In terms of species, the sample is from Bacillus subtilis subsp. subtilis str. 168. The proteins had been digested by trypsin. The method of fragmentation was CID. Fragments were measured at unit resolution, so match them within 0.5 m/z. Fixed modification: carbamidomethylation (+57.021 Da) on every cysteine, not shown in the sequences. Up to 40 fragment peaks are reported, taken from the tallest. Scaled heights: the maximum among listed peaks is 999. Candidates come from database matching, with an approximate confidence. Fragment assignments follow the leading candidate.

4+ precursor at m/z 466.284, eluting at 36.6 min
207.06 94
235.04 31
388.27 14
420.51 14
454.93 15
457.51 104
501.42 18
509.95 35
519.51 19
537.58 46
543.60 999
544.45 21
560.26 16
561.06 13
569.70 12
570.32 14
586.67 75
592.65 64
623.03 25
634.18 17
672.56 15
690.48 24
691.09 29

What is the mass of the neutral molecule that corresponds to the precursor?
In daltons, 1861.107, from (m/z − 1.00728) × 4.

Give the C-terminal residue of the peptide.
K (lysine).

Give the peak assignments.
y13++ at 690.48, y14+++ at 509.95, y15+++ at 543.60, y16+++ at 592.65, b2+ at 235.04, b12-H2O++ at 623.03, a2+ at 207.06

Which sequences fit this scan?
SFTFITKTPPAAVLLKK (confident, 99%)

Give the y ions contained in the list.
y13, y14, y15 and y16.

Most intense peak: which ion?
The peak at m/z 543.60 belongs to y15+++, i.e. the last 15 residues (TFITKTPPAAVLLKK), charge 3+.